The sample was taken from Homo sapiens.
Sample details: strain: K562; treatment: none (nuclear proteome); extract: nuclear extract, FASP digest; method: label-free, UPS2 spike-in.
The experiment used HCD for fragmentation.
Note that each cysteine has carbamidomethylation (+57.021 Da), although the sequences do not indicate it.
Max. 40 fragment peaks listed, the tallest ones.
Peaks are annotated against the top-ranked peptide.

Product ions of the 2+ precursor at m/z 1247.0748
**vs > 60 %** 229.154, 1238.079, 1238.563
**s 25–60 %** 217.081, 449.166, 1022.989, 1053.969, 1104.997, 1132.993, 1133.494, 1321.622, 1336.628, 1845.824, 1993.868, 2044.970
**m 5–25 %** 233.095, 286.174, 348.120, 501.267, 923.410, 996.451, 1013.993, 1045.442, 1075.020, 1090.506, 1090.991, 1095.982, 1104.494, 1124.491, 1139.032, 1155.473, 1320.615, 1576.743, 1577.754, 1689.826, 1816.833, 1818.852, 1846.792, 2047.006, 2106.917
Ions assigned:
| m/z | ion |
|---|---|
| 229.154 | y2 |
| 286.174 | y3 |
| 501.267 | y5 |
| 1320.615 | y11 |
| 1576.743 | y13 |
| 1689.826 | y14 |
| 1818.852 | y15 |
| 2044.970 | y17 |
| 1022.989 | y17 2+ |
| 1139.032 | y19 2+ |
| 217.081 | b2 |
| 348.120 | b3 |
| 449.166 | b4 |
| 1045.442 | b9 |
| 1845.824 | b15 |
| 923.410 | b15 2+ |
| 2106.917 | b17 |
| 1053.969 | b17 2+ |
| 1104.494 | b18 2+ |
| 1132.993 | b19 2+ |
| 1013.993 | y17-H2O 2+ |
| 1095.982 | b18-NH3 2+ |
| 1124.491 | b19-NH3 2+ |
| 1238.079 | parent-H2O 2+ |
| 1238.563 | parent-NH3 2+ |
| 233.095 | int(MT) |
| 1133.494 | b19 2+ isotope |
| 1321.622 | y11 isotope |
Likeliest peptide: SEMTPEELQKREEEEFNTGPL
Confidence: very strong
Close rivals: -
Calculated monoisotopic mass: 2492.1377 Da | Error: -1.1 ppm | Explained intensity: 78% | Bond coverage: 13 of 20 | Protein match: Small nuclear ribonucleoprotein Sm D2 (SNRPD2, P62316) | Taxon: Homo sapiens | Precursor neutral mass: 2492.135 Da